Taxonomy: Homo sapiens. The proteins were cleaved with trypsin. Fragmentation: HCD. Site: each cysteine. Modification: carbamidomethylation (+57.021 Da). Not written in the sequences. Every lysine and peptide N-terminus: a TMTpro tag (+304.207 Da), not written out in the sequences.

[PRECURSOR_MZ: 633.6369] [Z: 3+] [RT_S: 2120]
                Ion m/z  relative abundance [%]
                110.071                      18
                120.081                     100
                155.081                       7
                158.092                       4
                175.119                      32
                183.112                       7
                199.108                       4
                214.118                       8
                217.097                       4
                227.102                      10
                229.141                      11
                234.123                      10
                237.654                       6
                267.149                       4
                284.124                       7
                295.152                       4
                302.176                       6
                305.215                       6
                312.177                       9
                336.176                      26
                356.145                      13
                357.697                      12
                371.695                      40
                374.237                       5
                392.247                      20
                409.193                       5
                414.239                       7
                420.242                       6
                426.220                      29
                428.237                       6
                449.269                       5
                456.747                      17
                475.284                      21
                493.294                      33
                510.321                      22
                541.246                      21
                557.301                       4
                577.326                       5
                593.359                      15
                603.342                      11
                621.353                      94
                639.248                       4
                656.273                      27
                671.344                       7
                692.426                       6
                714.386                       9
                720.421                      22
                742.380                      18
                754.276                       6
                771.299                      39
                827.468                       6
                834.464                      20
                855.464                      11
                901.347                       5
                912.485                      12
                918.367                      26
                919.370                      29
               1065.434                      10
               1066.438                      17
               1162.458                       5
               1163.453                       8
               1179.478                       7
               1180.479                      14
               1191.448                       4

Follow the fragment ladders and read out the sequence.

The uncharged mass of the precursor at m/z 633.6369 (3+) is 1897.889 Da.

y fragments, read from the C-terminus, starting with one water and one proton (19.018):
y1 175.119: +156.101 = R
y2 312.177: +137.058 = H
y3 426.220: +114.043 = N
y4 541.246: +115.026 = D
y5 656.273: +115.027 = D
y6 771.299: +115.026 = D
y7 918.367: +147.068 = F
y8 1065.434: +147.067 = F
y9 1179.478: +114.044 = N
Remaining mass between the last y ion and MH+: 719.42 = a gap, not read here

Take a proton (1.007) as the start and read the b series from the N-terminus:
b1 392.247: +391.240 = S with the terminal +304.21
b2 493.294: +101.047 = T
b3 621.353: +128.059 = Q
b4 720.421: +99.068 = V
b5 834.464: +114.043 = N

Matched to STQVNFFDDDNHR, 1897.888 Da calc.

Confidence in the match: 99%
Peak identities:
mz,ion
175.12,y1
312.18,y2
426.22,y3
541.25,y4
656.27,y5
771.30,y6
918.37,y7
1065.43,y8
1179.48,y9
392.25,b1
493.29,b2
621.35,b3
720.42,b4
834.46,b5
158.09,y1-NH3
295.15,y2-NH3
409.19,y3-NH3
639.25,y5-NH3
754.28,y6-NH3
901.35,y7-NH3
1162.46,y9-NH3
475.28,b2-H2O
603.34,b3-H2O
593.36,a3
692.43,a4
214.12,int(VN)
110.07,imm H
120.08,imm F
305.22,cleaved tag
919.37,y7 M+1